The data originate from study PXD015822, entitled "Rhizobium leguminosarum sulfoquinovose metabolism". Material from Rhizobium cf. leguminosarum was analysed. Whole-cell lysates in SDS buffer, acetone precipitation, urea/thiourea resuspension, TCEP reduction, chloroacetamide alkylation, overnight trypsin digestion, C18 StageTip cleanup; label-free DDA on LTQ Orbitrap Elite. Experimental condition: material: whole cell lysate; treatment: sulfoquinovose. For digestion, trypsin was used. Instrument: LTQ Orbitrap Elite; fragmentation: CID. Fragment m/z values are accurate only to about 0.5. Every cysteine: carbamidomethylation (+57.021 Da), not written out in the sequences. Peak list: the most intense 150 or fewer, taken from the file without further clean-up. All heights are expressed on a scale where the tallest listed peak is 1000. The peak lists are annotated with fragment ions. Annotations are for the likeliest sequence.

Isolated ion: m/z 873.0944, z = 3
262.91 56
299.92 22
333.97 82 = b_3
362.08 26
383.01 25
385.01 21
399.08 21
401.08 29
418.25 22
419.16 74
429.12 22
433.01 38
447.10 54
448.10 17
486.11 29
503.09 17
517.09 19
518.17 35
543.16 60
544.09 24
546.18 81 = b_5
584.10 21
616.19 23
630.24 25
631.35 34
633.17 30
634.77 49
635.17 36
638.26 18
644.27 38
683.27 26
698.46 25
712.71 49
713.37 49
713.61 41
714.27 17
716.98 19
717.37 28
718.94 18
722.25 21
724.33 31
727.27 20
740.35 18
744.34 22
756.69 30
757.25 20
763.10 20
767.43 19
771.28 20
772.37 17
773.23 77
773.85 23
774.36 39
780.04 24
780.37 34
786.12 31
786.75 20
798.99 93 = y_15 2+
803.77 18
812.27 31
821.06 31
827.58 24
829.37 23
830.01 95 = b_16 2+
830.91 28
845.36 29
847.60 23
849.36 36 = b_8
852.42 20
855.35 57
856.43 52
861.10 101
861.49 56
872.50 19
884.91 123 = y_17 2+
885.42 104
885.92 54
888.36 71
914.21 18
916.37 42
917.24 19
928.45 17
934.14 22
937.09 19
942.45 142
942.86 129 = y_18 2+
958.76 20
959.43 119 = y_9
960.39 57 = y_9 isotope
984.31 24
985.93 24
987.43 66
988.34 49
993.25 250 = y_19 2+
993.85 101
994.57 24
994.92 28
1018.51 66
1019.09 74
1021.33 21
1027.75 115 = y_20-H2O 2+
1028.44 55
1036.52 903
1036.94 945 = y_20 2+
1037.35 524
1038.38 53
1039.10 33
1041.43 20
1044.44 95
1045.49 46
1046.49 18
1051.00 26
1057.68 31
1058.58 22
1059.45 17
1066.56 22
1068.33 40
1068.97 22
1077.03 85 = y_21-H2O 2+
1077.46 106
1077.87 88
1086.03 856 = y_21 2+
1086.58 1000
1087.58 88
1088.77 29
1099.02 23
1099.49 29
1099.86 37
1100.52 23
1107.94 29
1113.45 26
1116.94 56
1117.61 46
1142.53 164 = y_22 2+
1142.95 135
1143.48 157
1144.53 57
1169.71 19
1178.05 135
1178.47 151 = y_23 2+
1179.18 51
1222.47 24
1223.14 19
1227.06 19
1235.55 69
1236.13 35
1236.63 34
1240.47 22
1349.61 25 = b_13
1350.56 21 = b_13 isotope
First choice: FDAIVSTDGDGDRPLVADETGTPLR (confidence 0.99)
PTMs: none
Theoretical neutral mass: 2616.2667 Da
Intensity explained: 32%